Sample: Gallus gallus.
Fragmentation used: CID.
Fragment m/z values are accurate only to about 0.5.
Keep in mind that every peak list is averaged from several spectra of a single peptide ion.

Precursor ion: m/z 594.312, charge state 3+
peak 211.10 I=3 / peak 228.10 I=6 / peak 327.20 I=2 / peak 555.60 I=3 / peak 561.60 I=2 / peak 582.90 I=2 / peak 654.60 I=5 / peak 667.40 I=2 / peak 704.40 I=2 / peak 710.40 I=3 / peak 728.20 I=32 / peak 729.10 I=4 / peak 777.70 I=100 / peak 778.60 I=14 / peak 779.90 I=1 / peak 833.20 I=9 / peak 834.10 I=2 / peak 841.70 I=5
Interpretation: VQVFVSSITESDRWK (prob. 90%)
PTMs: none
Theoretical neutral mass: 1779.9155 Da
Explained intensity: 82%
Bonds covered: 4 of 14
Protein: Vitellogenin-3 (Fragments) (VTG3, Q91025)
Residues: 272-286
Order taken from the database: V5-K15
Fragment matches: b2-NH3 = 211.10, b2 = 228.10, b3 = 327.20, y11^2 = 654.60, y12^2 = 728.20, y13^2 = 777.70, y14-NH3^2 = 833.20, y14^2 = 841.70